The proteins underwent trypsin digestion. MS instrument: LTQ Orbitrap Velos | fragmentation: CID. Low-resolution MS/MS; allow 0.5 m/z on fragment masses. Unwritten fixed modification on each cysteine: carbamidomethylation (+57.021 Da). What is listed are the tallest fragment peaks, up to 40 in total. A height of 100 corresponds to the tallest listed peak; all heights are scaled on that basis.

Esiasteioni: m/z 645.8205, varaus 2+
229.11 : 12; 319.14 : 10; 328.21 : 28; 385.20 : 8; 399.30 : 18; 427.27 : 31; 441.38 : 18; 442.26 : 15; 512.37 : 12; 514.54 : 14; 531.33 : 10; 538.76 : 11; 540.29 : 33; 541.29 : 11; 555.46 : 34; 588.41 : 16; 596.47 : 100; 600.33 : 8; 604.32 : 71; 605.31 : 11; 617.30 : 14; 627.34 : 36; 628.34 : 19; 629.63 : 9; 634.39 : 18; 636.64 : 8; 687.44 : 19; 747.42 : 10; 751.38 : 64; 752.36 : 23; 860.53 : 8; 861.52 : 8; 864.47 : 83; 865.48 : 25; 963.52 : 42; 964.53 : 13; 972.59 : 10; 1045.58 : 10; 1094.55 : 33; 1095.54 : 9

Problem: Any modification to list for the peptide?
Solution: Modifications to report: none.

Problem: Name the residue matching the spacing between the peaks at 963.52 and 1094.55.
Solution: Peak-to-peak difference 131.03; matches methionine (M), residue mass 131.04.

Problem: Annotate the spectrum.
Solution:
y2 +HY 319.14
y5 +PGM 604.32
y6 +F 751.38
y7 +I 864.47
y8 +V 963.52
y9 +M 1094.55
y10^2 +P 596.47
b3 +VPM 328.21
b4 +V 427.27
b5 +I 540.29
b6 +F 687.44
b9 +PGM 972.59
b10^2 +H 555.46
a4 399.30
a5 512.37
b5 13C 541.29
y5 13C 605.31
y6 13C 752.36
y7 13C 865.48
y8 13C 964.53
y9 13C 1095.54

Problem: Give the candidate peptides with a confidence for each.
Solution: {"VPMVIFPGMHY": "almost certain, 99%"}

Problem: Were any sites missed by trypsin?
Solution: None were missed.